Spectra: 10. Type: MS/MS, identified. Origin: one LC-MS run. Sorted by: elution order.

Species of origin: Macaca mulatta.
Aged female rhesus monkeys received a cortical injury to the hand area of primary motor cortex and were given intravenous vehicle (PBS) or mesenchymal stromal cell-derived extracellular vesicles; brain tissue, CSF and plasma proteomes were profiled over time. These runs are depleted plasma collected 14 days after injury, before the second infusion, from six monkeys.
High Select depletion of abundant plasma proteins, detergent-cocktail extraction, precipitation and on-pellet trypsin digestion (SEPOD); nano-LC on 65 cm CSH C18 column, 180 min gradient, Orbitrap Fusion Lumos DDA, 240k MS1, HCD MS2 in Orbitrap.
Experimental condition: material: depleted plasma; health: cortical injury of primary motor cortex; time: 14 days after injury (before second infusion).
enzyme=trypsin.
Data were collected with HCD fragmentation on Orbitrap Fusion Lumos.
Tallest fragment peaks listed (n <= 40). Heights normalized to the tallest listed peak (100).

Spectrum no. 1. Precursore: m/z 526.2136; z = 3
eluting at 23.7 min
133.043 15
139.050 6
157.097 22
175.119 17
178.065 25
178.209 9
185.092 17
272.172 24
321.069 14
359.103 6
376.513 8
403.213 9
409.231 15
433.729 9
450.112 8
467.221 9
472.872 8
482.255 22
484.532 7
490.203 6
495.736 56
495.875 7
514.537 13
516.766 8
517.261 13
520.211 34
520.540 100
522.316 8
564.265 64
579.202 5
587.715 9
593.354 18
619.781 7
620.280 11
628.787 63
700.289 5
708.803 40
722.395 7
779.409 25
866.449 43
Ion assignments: 175.119 [y1], 403.213 [y3], 517.261 [y4], 467.221 [y7++], 495.736 [y8++], 564.265 [y9++], 376.513 [y9+++], 628.787 [y10++], 708.803 [y11++], 472.872 [y11+++], 321.069 [b2], 450.112 [b3], 587.715 [b9++], 619.781 [y10-H2O++], 620.280 [y10-NH3++], 700.289 [y11-NH3++], 579.202 [b9-NH3++], 133.043 [a1], 520.211 [prec-H2O+++], 520.540 [prec-NH3+++]
Candidates: {"C[+57.0215]C[+57.0215]EHGMRENPMR": "99%"}
Another precursor seems to contribute: SPSGEALHPR [z=2] - 185.092 [b2], 272.172 [y2], 409.231 [y3], 522.316 [y4], 593.354 [y5], 722.395 [y6], 866.449 [y8]

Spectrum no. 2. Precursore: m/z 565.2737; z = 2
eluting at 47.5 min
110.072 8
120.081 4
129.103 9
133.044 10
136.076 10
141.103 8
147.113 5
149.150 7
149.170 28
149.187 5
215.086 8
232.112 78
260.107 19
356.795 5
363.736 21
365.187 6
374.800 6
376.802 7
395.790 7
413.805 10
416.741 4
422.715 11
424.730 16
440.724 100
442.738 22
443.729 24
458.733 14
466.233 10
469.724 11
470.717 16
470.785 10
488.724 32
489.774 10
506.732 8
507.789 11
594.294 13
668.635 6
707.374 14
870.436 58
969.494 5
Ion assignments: 147.113 [y1], 365.187 [y3], 466.233 [y4], 594.294 [y5], 707.374 [y6], 870.436 [y7], 969.494 [y8], 260.107 [b2], 129.103 [y1-H2O], 133.044 [a1], 232.112 [a2], 136.076 [imm. Y]
Candidates: {"C[+57.0215]VYLQTSMK": "99%"}

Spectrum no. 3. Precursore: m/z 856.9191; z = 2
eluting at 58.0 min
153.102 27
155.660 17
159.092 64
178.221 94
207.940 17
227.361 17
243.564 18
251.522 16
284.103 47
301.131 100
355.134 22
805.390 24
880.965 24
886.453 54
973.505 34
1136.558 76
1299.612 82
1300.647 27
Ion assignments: 886.453 [y8], 973.505 [y9], 1136.558 [y10], 1299.612 [y11], 301.131 [b2], 284.103 [b2-NH3], 159.092 [imm. W]
Candidates: {"WNIYYSPQSSPDKK": "90%"}

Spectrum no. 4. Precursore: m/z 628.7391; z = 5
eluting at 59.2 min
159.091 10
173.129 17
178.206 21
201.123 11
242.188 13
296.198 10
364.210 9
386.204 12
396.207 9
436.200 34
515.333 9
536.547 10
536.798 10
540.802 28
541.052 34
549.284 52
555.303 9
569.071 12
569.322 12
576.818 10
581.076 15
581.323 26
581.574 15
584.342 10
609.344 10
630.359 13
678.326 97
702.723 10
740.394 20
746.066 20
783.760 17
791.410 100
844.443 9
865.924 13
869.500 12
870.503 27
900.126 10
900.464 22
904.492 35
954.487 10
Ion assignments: 436.200 [y3], 549.284 [y4], 678.326 [y5], 791.410 [y6], 396.207 [y6++], 904.492 [y7], 900.126 [y23+++], 201.123 [b2], 746.066 [b20+++], 783.760 [b21+++], 296.198 [b3-H2O], 173.129 [a2], 242.188 [internal-IK], 900.464 [y23+++ iso1]
Candidates: {"VTIKPAPETEKRPQDAKNTMILEIC[+57.0215]TR": "90%"}

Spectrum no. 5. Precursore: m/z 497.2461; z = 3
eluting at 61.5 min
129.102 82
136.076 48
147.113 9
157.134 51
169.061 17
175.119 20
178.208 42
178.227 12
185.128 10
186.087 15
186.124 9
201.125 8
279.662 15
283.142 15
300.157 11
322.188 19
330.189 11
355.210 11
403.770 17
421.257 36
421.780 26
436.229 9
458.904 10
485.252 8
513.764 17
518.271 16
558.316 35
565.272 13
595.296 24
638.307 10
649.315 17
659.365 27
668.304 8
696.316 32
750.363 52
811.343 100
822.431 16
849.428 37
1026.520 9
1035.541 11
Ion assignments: 175.119 [y1], 322.188 [y2], 421.257 [y3], 558.316 [y4], 279.662 [y4++], 659.365 [y5], 330.189 [y5++], 822.431 [y6], 485.252 [y7++], 1026.520 [y8], 513.764 [y8++], 595.296 [y9++], 458.904 [y11+++], 668.304 [b6], 283.142 [b3-H2O], 136.076 [imm. Y]
Candidates: {"DGKYGFYTHVFR": "99%"}
Another precursor seems to contribute: GQGTLSVVTMYHAK [z=3] - 147.113 [y1], 186.087 [b2], 355.210 [y3], 518.271 [y4], 649.315 [y5], 750.363 [y6], 849.428 [y7]

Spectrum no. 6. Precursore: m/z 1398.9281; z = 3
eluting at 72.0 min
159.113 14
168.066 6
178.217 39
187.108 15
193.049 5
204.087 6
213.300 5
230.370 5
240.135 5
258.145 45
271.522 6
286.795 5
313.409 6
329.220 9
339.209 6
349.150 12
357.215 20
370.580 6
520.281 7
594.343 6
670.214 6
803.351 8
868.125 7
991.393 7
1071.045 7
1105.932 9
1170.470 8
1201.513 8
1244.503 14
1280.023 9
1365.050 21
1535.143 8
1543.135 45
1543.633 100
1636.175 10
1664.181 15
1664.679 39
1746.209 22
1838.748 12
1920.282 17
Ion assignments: 803.351 [y14++], 991.393 [y17++], 1105.932 [y19++], 1170.470 [y20++], 1365.050 [y24++], 1543.135 [y27++], 1664.181 [y30++], 187.108 [b2], 258.145 [b3], 357.215 [b4], 520.281 [b5], 240.135 [b3-H2O], 339.209 [b4-H2O], 159.113 [a2], 329.220 [a4], 349.150 [internal-YGQ], 1543.633 [y27++ iso1], 1664.679 [y30++ iso1]
Candidates: {"SVAVYGQYGGQPC[+57.0215]VGNAFETQSC[+57.0215]EPTRGC[+57.0215]PTEEGC[+57.0215]GER": "90%"}

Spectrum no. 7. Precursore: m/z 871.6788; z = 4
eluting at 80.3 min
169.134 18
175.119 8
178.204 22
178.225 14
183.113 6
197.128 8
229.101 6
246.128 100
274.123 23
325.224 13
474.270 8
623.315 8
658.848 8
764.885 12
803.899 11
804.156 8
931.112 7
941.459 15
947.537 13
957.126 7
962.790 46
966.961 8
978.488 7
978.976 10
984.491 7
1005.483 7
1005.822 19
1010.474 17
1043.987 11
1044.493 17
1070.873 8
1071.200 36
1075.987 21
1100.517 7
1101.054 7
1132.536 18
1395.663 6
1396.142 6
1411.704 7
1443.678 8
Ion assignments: 175.119 [y1], 658.848 [y10++], 764.885 [y12++], 966.961 [y16++], 1010.474 [y17++], 1075.987 [y18++], 1132.536 [y19++], 1443.678 [y25++], 962.790 [y25+++], 1005.483 [y26+++], 1070.873 [y28+++], 274.123 [b2], 978.488 [b18++], 1043.987 [y18-CH4SO++], 246.128 [a2], 169.134 [internal-PV-CO], 197.128 [internal-PV], 325.224 [internal-PVK], 623.315 [internal-PPENGK], 1005.822 [y26+++ iso1], 1044.493 [y18-CH4SO++ iso1]
Candidates: {"C[+57.0215]LPVKPPENGKIMSGAM[+15.9949]EPDREYYFGQVVR": "90%"}

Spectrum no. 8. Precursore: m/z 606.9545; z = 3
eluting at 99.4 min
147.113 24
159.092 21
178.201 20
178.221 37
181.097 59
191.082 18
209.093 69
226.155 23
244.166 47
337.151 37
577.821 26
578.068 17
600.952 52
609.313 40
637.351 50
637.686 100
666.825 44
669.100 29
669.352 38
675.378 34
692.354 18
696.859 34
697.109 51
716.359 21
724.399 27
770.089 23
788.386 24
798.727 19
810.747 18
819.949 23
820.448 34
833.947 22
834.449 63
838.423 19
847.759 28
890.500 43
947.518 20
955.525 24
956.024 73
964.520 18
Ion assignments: 147.113 [y1], 609.313 [y9++], 666.825 [y10++], 716.359 [y11++], 788.386 [y13++], 600.952 [prec-H2O+++], 159.092 [imm. W]
Candidates: {"QDGSVDFFRPWSSYK": "90%"}

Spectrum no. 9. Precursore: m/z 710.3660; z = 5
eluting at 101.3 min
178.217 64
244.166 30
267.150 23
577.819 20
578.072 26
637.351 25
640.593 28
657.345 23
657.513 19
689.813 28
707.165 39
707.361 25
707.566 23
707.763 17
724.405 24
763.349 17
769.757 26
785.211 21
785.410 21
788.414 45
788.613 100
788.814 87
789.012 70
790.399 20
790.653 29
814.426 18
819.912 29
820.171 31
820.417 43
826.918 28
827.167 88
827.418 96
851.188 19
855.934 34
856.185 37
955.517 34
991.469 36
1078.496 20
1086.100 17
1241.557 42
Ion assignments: 244.166 [y2], 955.517 [y15++], 637.351 [y15+++], 769.757 [y18+++], 991.469 [b8], 1078.496 [b9], 1241.557 [b10], 689.813 [b11++], 763.349 [b12++], 267.150 [a2]
Candidates: {"FFAREPQDSYHFLPFSLPHRRPHFFFPK": "90%"}

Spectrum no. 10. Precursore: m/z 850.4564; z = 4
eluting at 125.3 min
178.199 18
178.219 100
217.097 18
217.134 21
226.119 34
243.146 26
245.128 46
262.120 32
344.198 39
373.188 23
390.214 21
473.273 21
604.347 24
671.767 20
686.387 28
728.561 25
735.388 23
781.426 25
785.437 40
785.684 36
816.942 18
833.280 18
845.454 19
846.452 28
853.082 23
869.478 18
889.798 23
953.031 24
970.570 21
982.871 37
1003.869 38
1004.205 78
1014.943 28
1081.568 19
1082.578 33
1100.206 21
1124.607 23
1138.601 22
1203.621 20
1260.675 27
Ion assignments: 473.273 [y4], 686.387 [y6], 970.570 [y9], 781.426 [y14++], 953.031 [y17++], 1081.568 [y19++], 1203.621 [y21++], 1003.869 [y26+++], 262.120 [b2], 390.214 [b3], 1124.607 [b9], 373.188 [b3-NH3], 344.198 [internal-PFV], 604.347 [internal-PFVFL], 735.388 [internal-PFVFLM], 1004.205 [y26+++ iso1]
Candidates: {"FNKPFVFLMIEQNTKSPLFM[+15.9949]GKVVNPTQK": "90%"}